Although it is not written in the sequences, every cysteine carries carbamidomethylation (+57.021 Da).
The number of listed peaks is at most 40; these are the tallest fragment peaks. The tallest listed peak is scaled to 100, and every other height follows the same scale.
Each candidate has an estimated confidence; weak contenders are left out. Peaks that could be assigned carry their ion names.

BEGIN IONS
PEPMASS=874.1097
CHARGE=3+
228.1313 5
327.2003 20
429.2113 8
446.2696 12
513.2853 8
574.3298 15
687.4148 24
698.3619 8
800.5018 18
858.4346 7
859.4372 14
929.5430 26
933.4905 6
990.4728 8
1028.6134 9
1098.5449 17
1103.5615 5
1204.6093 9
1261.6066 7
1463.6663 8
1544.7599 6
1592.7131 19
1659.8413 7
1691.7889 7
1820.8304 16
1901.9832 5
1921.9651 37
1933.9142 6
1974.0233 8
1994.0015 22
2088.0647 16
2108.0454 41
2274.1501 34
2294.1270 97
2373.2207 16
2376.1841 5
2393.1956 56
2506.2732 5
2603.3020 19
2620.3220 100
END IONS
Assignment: no peptide assigned
Precursor neutral mass: 2619.307 Da

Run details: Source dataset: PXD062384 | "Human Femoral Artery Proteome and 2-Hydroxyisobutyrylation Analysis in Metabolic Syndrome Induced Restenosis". organism=Homo sapiens. Enzymatic digestion was performed using trypsin. Which instrument? timsTOF Pro. Fragment m/z values are singly charged equivalents where a charge could be assigned, and as recorded otherwise.